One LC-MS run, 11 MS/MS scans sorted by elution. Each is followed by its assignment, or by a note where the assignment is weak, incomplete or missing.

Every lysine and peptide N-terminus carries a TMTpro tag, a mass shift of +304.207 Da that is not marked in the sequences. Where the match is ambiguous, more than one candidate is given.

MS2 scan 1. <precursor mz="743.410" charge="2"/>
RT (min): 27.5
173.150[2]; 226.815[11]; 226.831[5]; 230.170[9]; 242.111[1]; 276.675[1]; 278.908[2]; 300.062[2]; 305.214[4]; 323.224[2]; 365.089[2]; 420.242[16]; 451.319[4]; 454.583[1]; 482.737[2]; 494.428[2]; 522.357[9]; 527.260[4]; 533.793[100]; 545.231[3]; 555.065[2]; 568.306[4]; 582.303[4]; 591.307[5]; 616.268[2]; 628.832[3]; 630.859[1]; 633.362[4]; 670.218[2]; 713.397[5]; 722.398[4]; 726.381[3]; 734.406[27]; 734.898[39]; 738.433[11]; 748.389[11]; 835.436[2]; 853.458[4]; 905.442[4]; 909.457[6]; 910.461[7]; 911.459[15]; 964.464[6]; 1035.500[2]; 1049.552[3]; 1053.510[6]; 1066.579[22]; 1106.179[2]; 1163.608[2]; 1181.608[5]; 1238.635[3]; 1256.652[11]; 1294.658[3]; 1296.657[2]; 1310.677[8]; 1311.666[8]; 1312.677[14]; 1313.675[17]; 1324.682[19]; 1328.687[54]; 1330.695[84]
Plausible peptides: {"N[Deamidated]GRDSEAK": 0.99}
Monoisotopic mass: 1484.8080 Da | Neutral mass: 1484.805 Da | Residues the ladder does not order: G2-R3, S5-E6
Ions assigned:
173.150[2] none; 226.815[11] none; 226.831[5] none; 230.170[9] none; 242.111[1] none; 276.675[1] none; 278.908[2] none; 300.062[2] none; 305.214[4] whole tag; 323.224[2] none; 365.089[2] none; 420.242[16] b1; 451.319[4] y1; 454.583[1] none; 482.737[2] b6^2+; 494.428[2] none; 522.357[9] y2; 527.260[4] none; 533.793[100] y7^2+; 545.231[3] none; 555.065[2] none; 568.306[4] none; 582.303[4] none; 591.307[5] none; 616.268[2] none; 628.832[3] none; 630.859[1] none; 633.362[4] b3; 670.218[2] none; 713.397[5] none; 722.398[4] none; 726.381[3] none; 734.406[27] p-H2O^2+; 734.898[39] p-NH3^2+; 738.433[11] y4; 748.389[11] b4; 835.436[2] none; 853.458[4] y5; 905.442[4] none; 909.457[6] none; 910.461[7] none; 911.459[15] none; 964.464[6] b6; 1035.500[2] b7; 1049.552[3] y7-NH3; 1053.510[6] none; 1066.579[22] y7; 1106.179[2] none; 1163.608[2] none; 1181.608[5] none; 1238.635[3] none; 1256.652[11] none; 1294.658[3] none; 1296.657[2] none; 1310.677[8] none; 1311.666[8] none; 1312.677[14] none; 1313.675[17] none; 1324.682[19] none; 1328.687[54] none; 1330.695[84] none

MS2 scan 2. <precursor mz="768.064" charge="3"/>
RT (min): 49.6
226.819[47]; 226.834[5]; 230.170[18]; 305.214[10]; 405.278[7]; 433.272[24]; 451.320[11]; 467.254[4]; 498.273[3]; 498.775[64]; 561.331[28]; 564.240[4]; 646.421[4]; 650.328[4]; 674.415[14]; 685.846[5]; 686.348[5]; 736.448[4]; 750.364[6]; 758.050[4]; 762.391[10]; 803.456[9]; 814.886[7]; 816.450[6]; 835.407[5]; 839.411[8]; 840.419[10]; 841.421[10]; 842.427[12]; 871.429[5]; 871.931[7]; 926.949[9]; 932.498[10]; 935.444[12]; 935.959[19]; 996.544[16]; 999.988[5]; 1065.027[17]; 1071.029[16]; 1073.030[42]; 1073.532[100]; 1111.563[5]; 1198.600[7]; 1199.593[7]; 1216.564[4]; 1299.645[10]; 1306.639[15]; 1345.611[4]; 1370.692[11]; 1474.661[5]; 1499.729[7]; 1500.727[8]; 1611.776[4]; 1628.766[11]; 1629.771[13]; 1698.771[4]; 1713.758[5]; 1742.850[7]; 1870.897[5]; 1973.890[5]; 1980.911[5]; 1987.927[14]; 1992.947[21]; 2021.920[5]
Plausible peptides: {"QQIEEATSDYD[Dehydrated]REK": 0.65, "QQIEEATSDYDRE[Dehydrated]K": 0.25}
Same sequence; the site is what is uncertain.
Neutral mass: 2301.170 Da
Ions assigned (first sequence):
226.819[47] none; 226.834[5] none; 230.170[18] none; 305.214[10] whole tag; 405.278[7] a1; 433.272[24] b1; 451.320[11] y1; 467.254[4] none; 498.273[3] none; 498.775[64] y5^2+; 561.331[28] b2; 564.240[4] none; 646.421[4] a3; 650.328[4] y8^2+; 674.415[14] b3; 685.846[5] y9^2+; 686.348[5] y9^2+ iso1; 736.448[4] none; 750.364[6] y10^2+; 758.050[4] none; 762.391[10] p-NH3^3+; 803.456[9] b4; 814.886[7] y11^2+; 816.450[6] y4-NH3; 835.407[5] none; 839.411[8] none; 840.419[10] none; 841.421[10] none; 842.427[12] none; 871.429[5] y12^2+; 871.931[7] y12^2+ iso1; 926.949[9] y13-NH3^2+; 932.498[10] b5; 935.444[12] none; 935.959[19] none; 996.544[16] y5; 999.988[5] none; 1065.027[17] none; 1071.029[16] none; 1073.030[42] none; 1073.532[100] none; 1111.563[5] y6; 1198.600[7] y7; 1199.593[7] y7 iso1; 1216.564[4] none; 1299.645[10] y8; 1306.639[15] b9; 1345.611[4] none; 1370.692[11] y9; 1474.661[5] none; 1499.729[7] y10; 1500.727[8] y10 iso1; 1611.776[4] none; 1628.766[11] y11; 1629.771[13] y11 iso1; 1698.771[4] none; 1713.758[5] none; 1742.850[7] none; 1870.897[5] none; 1973.890[5] none; 1980.911[5] none; 1987.927[14] none; 1992.947[21] none; 2021.920[5] none

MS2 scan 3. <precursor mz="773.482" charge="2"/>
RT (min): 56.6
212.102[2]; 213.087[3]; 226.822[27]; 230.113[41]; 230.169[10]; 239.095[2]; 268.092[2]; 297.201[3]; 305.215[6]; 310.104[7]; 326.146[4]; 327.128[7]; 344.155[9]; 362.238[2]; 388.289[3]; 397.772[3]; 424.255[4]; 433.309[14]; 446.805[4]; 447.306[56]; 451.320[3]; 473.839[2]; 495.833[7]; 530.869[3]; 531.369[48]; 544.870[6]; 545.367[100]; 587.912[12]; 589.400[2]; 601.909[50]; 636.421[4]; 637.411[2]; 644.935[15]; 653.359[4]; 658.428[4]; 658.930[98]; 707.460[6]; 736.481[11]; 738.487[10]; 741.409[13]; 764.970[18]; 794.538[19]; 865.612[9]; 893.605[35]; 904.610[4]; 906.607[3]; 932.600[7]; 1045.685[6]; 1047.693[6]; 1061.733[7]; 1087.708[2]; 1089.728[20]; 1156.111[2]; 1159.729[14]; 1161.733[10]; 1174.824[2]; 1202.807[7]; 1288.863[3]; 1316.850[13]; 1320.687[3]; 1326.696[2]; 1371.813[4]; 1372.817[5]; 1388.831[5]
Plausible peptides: {"GKVPVINPN": 0.99}
Monoisotopic mass: 1544.9536 Da | Neutral mass: 1544.949 Da | Residues the ladder does not order: none
Ions assigned:
212.102[2] y2-H2O; 213.087[3] y2-NH3; 226.822[27] none; 230.113[41] y2; 230.169[10] none; 239.095[2] none; 268.092[2] none; 297.201[3] none; 305.215[6] whole tag; 310.104[7] none; 326.146[4] y3-H2O; 327.128[7] y3-NH3; 344.155[9] y3; 362.238[2] b1; 388.289[3] none; 397.772[3] none; 424.255[4] internal PVIN; 433.309[14] none; 446.805[4] none; 447.306[56] none; 451.320[3] none; 473.839[2] none; 495.833[7] b4^2+; 530.869[3] none; 531.369[48] none; 544.870[6] none; 545.367[100] b5^2+; 587.912[12] none; 589.400[2] none; 601.909[50] b6^2+; 636.421[4] none; 637.411[2] none; 644.935[15] none; 653.359[4] y6; 658.428[4] none; 658.930[98] b7^2+; 707.460[6] b8^2+; 736.481[11] none; 738.487[10] none; 741.409[13] none; 764.970[18] p-NH3^2+; 794.538[19] b2; 865.612[9] a3; 893.605[35] b3; 904.610[4] none; 906.607[3] none; 932.600[7] none; 1045.685[6] none; 1047.693[6] none; 1061.733[7] a5; 1087.708[2] none; 1089.728[20] b5; 1156.111[2] none; 1159.729[14] none; 1161.733[10] none; 1174.824[2] none; 1202.807[7] b6; 1288.863[3] a7; 1316.850[13] b7; 1320.687[3] none; 1326.696[2] none; 1371.813[4] none; 1372.817[5] none; 1388.831[5] none

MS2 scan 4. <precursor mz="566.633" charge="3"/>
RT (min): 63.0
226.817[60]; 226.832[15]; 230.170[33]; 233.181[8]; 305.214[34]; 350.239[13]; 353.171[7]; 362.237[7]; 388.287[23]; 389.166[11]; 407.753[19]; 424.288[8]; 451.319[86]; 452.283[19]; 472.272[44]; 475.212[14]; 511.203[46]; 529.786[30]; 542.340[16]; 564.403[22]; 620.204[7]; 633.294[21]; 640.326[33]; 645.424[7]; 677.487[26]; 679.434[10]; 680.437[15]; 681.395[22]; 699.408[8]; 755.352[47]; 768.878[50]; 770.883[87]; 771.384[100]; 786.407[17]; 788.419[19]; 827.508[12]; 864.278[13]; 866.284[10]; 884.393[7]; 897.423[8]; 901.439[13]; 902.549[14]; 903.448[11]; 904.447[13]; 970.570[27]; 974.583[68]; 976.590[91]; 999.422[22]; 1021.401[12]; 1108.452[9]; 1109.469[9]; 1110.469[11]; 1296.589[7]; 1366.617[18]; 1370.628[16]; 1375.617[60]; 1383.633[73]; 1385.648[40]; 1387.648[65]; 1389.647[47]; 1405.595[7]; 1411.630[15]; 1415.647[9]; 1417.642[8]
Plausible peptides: {"GYDDEDILK plus a sodium ion in place of a proton (+21.982 Da), site not determined": 0.90}
Neutral mass: 1696.877 Da
Ions assigned:
226.817[60] none; 226.832[15] none; 230.170[33] none; 233.181[8] none; 305.214[34] whole tag; 350.239[13] none; 353.171[7] none; 362.237[7] b1; 388.287[23] none; 389.166[11] none; 407.753[19] y4^2+; 424.288[8] none; 451.319[86] y1; 452.283[19] none; 472.272[44] y5^2+; 475.212[14] none; 511.203[46] none; 529.786[30] y6^2+; 542.340[16] none; 564.403[22] y2; 620.204[7] none; 633.294[21] none; 640.326[33] b3; 645.424[7] none; 677.487[26] y3; 679.434[10] none; 680.437[15] none; 681.395[22] none; 699.408[8] none; 755.352[47] b4; 768.878[50] none; 770.883[87] none; 771.384[100] none; 786.407[17] none; 788.419[19] none; 827.508[12] none; 864.278[13] none; 866.284[10] none; 884.393[7] b5; 897.423[8] none; 901.439[13] none; 902.549[14] none; 903.448[11] none; 904.447[13] none; 970.570[27] none; 974.583[68] none; 976.590[91] none; 999.422[22] none; 1021.401[12] b6; 1108.452[9] none; 1109.469[9] none; 1110.469[11] none; 1296.589[7] none; 1366.617[18] none; 1370.628[16] none; 1375.617[60] none; 1383.633[73] none; 1385.648[40] none; 1387.648[65] none; 1389.647[47] none; 1405.595[7] none; 1411.630[15] none; 1415.647[9] none; 1417.642[8] none

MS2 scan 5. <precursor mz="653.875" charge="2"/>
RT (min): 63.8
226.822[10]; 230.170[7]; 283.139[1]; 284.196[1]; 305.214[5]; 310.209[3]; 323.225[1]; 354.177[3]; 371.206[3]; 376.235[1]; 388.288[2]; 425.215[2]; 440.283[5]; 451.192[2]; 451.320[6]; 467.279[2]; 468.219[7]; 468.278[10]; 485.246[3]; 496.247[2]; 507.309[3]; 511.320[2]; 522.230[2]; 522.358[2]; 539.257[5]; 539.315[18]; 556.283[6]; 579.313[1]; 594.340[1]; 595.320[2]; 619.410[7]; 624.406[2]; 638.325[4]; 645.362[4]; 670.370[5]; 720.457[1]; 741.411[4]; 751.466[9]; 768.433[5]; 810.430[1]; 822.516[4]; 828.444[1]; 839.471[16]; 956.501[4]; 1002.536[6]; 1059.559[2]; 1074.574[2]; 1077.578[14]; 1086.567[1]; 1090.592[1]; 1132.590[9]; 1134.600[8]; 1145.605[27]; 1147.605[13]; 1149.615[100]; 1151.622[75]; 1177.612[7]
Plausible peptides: {"YAIVAND[Dehydrated]VR": 0.80}
Neutral mass: 1305.735 Da
Ions assigned:
226.822[10] none; 230.170[7] none; 283.139[1] none; 284.196[1] internal AIV; 305.214[5] whole tag; 310.209[3] none; 323.225[1] none; 354.177[3] y3-NH3; 371.206[3] y3; 376.235[1] none; 388.288[2] none; 425.215[2] none; 440.283[5] a1; 451.192[2] none; 451.320[6] none; 467.279[2] none; 468.219[7] y4-NH3; 468.278[10] b1; 485.246[3] y4; 496.247[2] none; 507.309[3] none; 511.320[2] a2; 522.230[2] none; 522.358[2] none; 539.257[5] y5-NH3; 539.315[18] b2; 556.283[6] y5; 579.313[1] none; 594.340[1] none; 595.320[2] none; 619.410[7] none; 624.406[2] a3; 638.325[4] y6-NH3; 645.362[4] p-NH3^2+; 670.370[5] none; 720.457[1] none; 741.411[4] none; 751.466[9] b4; 768.433[5] y7; 810.430[1] none; 822.516[4] none; 828.444[1] none; 839.471[16] y8; 956.501[4] none; 1002.536[6] none; 1059.559[2] none; 1074.574[2] none; 1077.578[14] none; 1086.567[1] none; 1090.592[1] none; 1132.590[9] none; 1134.600[8] none; 1145.605[27] none; 1147.605[13] none; 1149.615[100] none; 1151.622[75] none; 1177.612[7] none

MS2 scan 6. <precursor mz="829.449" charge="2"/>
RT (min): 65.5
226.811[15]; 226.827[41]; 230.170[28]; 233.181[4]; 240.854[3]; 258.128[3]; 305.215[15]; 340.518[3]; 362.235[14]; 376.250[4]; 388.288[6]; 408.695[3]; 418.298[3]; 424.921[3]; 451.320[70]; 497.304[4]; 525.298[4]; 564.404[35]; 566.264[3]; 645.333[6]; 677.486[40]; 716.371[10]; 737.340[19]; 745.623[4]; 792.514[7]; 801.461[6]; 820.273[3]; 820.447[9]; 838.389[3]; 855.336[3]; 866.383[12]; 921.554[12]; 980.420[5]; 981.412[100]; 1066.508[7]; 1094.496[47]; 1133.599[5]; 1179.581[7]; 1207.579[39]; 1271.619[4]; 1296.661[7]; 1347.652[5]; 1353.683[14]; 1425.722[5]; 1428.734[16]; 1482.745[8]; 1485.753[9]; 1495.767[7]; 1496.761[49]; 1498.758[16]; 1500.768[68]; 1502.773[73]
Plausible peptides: {"GYD[Dehydrated]DEDILK": 0.45, "GYDD[Dehydrated]EDILK": 0.45}
Same sequence; the site is what is uncertain.
Neutral mass: 1656.883 Da
Ions assigned (first sequence):
226.811[15] none; 226.827[41] none; 230.170[28] none; 233.181[4] none; 240.854[3] none; 258.128[3] none; 305.215[15] whole tag; 340.518[3] none; 362.235[14] b1; 376.250[4] none; 388.288[6] none; 408.695[3] none; 418.298[3] none; 424.921[3] none; 451.320[70] y1; 497.304[4] a2; 525.298[4] b2; 564.404[35] y2; 566.264[3] none; 645.333[6] none; 677.486[40] y3; 716.371[10] none; 737.340[19] b4; 745.623[4] none; 792.514[7] y4; 801.461[6] none; 820.273[3] none; 820.447[9] p-H2O^2+; 838.389[3] a5; 855.336[3] none; 866.383[12] b5; 921.554[12] y5; 980.420[5] none; 981.412[100] b6; 1066.508[7] none; 1094.496[47] b7; 1133.599[5] y7; 1179.581[7] a8; 1207.579[39] b8; 1271.619[4] none; 1296.661[7] y8; 1347.652[5] none; 1353.683[14] none; 1425.722[5] none; 1428.734[16] none; 1482.745[8] none; 1485.753[9] none; 1495.767[7] none; 1496.761[49] none; 1498.758[16] none; 1500.768[68] none; 1502.773[73] none

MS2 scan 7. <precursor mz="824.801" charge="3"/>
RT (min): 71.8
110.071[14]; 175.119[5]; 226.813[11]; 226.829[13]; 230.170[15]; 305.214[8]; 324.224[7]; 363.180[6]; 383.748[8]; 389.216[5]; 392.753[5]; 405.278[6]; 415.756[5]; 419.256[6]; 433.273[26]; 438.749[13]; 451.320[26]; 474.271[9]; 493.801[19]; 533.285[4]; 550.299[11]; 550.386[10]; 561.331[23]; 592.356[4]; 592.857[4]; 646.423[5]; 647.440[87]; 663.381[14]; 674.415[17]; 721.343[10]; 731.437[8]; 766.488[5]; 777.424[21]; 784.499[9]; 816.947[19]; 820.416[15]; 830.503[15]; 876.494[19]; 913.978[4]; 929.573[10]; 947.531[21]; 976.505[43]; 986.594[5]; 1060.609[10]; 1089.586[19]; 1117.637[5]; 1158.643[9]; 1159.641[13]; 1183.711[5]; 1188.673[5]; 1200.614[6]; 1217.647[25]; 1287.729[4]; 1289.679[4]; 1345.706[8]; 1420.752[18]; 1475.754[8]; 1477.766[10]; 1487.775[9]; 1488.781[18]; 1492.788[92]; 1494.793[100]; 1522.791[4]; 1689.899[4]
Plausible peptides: {"NMINVALNN[Deamidated]GTLQHPVK": 0.95, "NMINVALN[Deamidated]NGTLQHPVK": 0.05}
Same sequence; the site is what is uncertain.
Monoisotopic mass: 2471.3816 Da | Neutral mass: 2471.381 Da | Residues the ladder does not order: N8-N9, G10-Q13
Ions assigned (first sequence):
110.071[14] immonium H; 175.119[5] none; 226.813[11] none; 226.829[13] none; 230.170[15] none; 305.214[8] whole tag; 324.224[7] y3^2+; 363.180[6] none; 383.748[8] none; 389.216[5] none; 392.753[5] y4^2+; 405.278[6] none; 415.756[5] none; 419.256[6] b1; 433.273[26] none; 438.749[13] none; 451.320[26] y1; 474.271[9] none; 493.801[19] none; 533.285[4] none; 550.299[11] b2; 550.386[10] y2; 561.331[23] none; 592.356[4] y8^2+; 592.857[4] y8^2+ iso1; 646.423[5] none; 647.440[87] y3; 663.381[14] b3; 674.415[17] none; 721.343[10] none; 731.437[8] none; 766.488[5] y4-H2O; 777.424[21] b4; 784.499[9] y4; 816.947[19] none; 820.416[15] none; 830.503[15] none; 876.494[19] b5; 913.978[4] none; 929.573[10] none; 947.531[21] b6; 976.505[43] none; 986.594[5] none; 1060.609[10] b7; 1089.586[19] none; 1117.637[5] none; 1158.643[9] none; 1159.641[13] none; 1183.711[5] y8; 1188.673[5] none; 1200.614[6] none; 1217.647[25] none; 1287.729[4] none; 1289.679[4] b9; 1345.706[8] none; 1420.752[18] none; 1475.754[8] none; 1477.766[10] none; 1487.775[9] none; 1488.781[18] none; 1492.788[92] none; 1494.793[100] none; 1522.791[4] none; 1689.899[4] none

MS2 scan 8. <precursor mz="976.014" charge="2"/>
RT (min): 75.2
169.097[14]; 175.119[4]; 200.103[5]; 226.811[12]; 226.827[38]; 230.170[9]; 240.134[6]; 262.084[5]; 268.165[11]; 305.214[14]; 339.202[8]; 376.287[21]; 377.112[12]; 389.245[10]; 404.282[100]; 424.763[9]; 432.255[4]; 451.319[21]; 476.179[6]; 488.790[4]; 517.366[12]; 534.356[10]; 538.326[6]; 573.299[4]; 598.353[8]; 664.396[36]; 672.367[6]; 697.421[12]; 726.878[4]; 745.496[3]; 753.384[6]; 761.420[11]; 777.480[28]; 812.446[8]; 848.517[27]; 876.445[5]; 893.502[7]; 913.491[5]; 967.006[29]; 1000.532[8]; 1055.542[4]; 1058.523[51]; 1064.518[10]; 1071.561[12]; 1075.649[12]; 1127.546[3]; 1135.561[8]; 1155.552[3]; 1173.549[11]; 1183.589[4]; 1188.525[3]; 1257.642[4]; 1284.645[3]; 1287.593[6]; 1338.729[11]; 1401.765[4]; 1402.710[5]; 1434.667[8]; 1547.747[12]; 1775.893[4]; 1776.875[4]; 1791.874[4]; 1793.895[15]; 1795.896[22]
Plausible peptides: {"VLFNN[Deamidated]GSGYYVGTVR": 0.99}
Monoisotopic mass: 1950.0172 Da | Protein: Bdellovibrio beta-sandwich domain-containing protein (Bd1045, Q6MP23) | Neutral mass: 1950.013 Da | Residues the ladder does not order: G6-Y9, Y10-V11, G12-V14
Ions assigned:
169.097[14] none; 175.119[4] y1; 200.103[5] none; 226.811[12] none; 226.827[38] none; 230.170[9] none; 240.134[6] none; 262.084[5] none; 268.165[11] none; 305.214[14] whole tag; 339.202[8] none; 376.287[21] a1; 377.112[12] none; 389.245[10] none; 404.282[100] b1; 424.763[9] none; 432.255[4] y4; 451.319[21] none; 476.179[6] none; 488.790[4] none; 517.366[12] b2; 534.356[10] none; 538.326[6] none; 573.299[4] none; 598.353[8] none; 664.396[36] none; 672.367[6] none; 697.421[12] none; 726.878[4] none; 745.496[3] none; 753.384[6] none; 761.420[11] none; 777.480[28] none; 812.446[8] none; 848.517[27] none; 876.445[5] none; 893.502[7] b5; 913.491[5] none; 967.006[29] p-H2O^2+; 1000.532[8] none; 1055.542[4] none; 1058.523[51] y10; 1064.518[10] none; 1071.561[12] none; 1075.649[12] none; 1127.546[3] none; 1135.561[8] none; 1155.552[3] none; 1173.549[11] y11; 1183.589[4] none; 1188.525[3] none; 1257.642[4] b9; 1284.645[3] none; 1287.593[6] y12; 1338.729[11] none; 1401.765[4] none; 1402.710[5] none; 1434.667[8] y13; 1547.747[12] y14; 1775.893[4] none; 1776.875[4] none; 1791.874[4] none; 1793.895[15] none; 1795.896[22] none

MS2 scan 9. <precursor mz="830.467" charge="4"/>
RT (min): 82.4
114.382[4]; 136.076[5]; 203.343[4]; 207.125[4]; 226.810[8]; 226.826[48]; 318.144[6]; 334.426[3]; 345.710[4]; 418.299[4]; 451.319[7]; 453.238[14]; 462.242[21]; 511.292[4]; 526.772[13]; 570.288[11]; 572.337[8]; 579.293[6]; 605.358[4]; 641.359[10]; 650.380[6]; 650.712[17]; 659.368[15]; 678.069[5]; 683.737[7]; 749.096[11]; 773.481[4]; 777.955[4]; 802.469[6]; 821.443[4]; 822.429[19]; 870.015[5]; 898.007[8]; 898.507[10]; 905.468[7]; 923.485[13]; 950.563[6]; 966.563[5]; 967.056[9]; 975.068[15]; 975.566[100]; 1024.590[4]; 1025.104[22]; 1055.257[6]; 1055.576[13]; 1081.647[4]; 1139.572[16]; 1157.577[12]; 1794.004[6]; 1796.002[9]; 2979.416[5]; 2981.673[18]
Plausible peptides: {"D[Dehydrated]GISYTFSIVPNALGKDDEVRK": 0.85}
Monoisotopic mass: 3317.8441 Da | Neutral mass: 3317.839 Da | Residues the ladder does not order: D1-I3, F7-S8, P11-N12, A13-L14, G15-D17, D18-R21
Ions assigned:
114.382[4] none; 136.076[5] immonium Y; 203.343[4] none; 207.125[4] none; 226.810[8] none; 226.826[48] none; 318.144[6] none; 334.426[3] none; 345.710[4] none; 418.299[4] none; 451.319[7] y1; 453.238[14] none; 462.242[21] none; 511.292[4] none; 526.772[13] none; 570.288[11] none; 572.337[8] b3; 579.293[6] none; 605.358[4] internal GKD; 641.359[10] b4-H2O; 650.380[6] none; 650.712[17] y12^3+; 659.368[15] b4; 678.069[5] none; 683.737[7] y13^3+; 749.096[11] none; 773.481[4] none; 777.955[4] y8^2+; 802.469[6] none; 821.443[4] none; 822.429[19] b5; 870.015[5] y10^2+; 898.007[8] none; 898.507[10] none; 905.468[7] b6-H2O; 923.485[13] b6; 950.563[6] y5; 966.563[5] y12-H2O^2+; 967.056[9] y12-NH3^2+; 975.068[15] none; 975.566[100] y12^2+; 1024.590[4] none; 1025.104[22] y13^2+; 1055.257[6] none; 1055.576[13] none; 1081.647[4] y14^2+; 1139.572[16] b8-H2O; 1157.577[12] b8; 1794.004[6] none; 1796.002[9] none; 2979.416[5] none; 2981.673[18] none

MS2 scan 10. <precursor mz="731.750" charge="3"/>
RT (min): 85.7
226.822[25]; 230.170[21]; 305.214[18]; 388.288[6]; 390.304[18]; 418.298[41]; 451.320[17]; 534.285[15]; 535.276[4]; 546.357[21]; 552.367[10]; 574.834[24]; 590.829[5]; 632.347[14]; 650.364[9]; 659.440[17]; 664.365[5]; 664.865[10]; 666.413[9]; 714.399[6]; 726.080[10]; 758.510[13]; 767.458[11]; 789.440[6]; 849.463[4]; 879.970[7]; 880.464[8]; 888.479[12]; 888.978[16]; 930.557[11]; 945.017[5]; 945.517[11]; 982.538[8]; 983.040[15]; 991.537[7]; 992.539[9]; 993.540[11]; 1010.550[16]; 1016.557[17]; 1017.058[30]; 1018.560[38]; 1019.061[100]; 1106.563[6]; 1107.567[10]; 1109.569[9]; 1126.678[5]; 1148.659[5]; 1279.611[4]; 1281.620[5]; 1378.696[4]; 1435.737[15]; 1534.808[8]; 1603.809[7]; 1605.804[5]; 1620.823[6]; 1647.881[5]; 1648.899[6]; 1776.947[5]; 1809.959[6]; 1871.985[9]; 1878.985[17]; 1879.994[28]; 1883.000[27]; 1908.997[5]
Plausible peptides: {"IQLVGDDLFVTNTK with a sodium ion in place of a proton (+21.982 Da); the site is not settled": 0.90}
Neutral mass: 2192.228 Da
Ions assigned:
226.822[25] none; 230.170[21] none; 305.214[18] whole tag; 388.288[6] none; 390.304[18] a1; 418.298[41] b1; 451.320[17] y1; 534.285[15] none; 535.276[4] none; 546.357[21] b2; 552.367[10] y2; 574.834[24] none; 590.829[5] none; 632.347[14] y8^2+; 650.364[9] none; 659.440[17] b3; 664.365[5] none; 664.865[10] none; 666.413[9] y3; 714.399[6] none; 726.080[10] p-NH3^3+; 758.510[13] b4; 767.458[11] y4; 789.440[6] none; 849.463[4] none; 879.970[7] y13-NH3^2+; 880.464[8] none; 888.479[12] y13^2+; 888.978[16] y13^2+ iso1; 930.557[11] b6; 945.017[5] none; 945.517[11] none; 982.538[8] none; 983.040[15] none; 991.537[7] none; 992.539[9] none; 993.540[11] none; 1010.550[16] none; 1016.557[17] none; 1017.058[30] none; 1018.560[38] none; 1019.061[100] none; 1106.563[6] none; 1107.567[10] none; 1109.569[9] none; 1126.678[5] y7; 1148.659[5] none; 1279.611[4] none; 1281.620[5] none; 1378.696[4] none; 1435.737[15] y10; 1534.808[8] y11; 1603.809[7] none; 1605.804[5] none; 1620.823[6] none; 1647.881[5] y12; 1648.899[6] none; 1776.947[5] none; 1809.959[6] none; 1871.985[9] none; 1878.985[17] none; 1879.994[28] none; 1883.000[27] none; 1908.997[5] none

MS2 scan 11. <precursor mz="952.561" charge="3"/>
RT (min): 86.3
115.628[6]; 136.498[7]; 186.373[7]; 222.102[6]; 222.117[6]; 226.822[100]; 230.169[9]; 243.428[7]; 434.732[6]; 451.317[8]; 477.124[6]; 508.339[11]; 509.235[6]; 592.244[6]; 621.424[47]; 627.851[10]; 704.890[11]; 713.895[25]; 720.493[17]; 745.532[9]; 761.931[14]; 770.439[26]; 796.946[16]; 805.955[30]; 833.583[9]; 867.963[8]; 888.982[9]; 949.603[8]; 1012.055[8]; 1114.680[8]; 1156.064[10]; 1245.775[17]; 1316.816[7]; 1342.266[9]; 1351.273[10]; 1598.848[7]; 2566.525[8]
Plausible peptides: {"W[Oxidation]KEGEATLAPSLDLVGKI": 0.35}
Neutral mass: 2854.661 Da
Ions assigned:
115.628[6] none; 136.498[7] none; 186.373[7] none; 222.102[6] none; 222.117[6] none; 226.822[100] none; 230.169[9] none; 243.428[7] none; 434.732[6] none; 451.317[8] none; 477.124[6] none; 508.339[11] none; 509.235[6] none; 592.244[6] none; 621.424[47] y3; 627.851[10] b5^2+; 704.890[11] b7-H2O^2+; 713.895[25] b7^2+; 720.493[17] y4; 745.532[9] none; 761.931[14] b8-NH3^2+; 770.439[26] b8^2+; 796.946[16] b9-H2O^2+; 805.955[30] b9^2+; 833.583[9] y5; 867.963[8] none; 888.982[9] none; 949.603[8] none; 1012.055[8] b13^2+; 1114.680[8] none; 1156.064[10] none; 1245.775[17] y9; 1316.816[7] y10; 1342.266[9] none; 1351.273[10] none; 1598.848[7] none; 2566.525[8] none

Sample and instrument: The proteins had been digested by trypsin. Analysis was carried out on Orbitrap Fusion Lumos.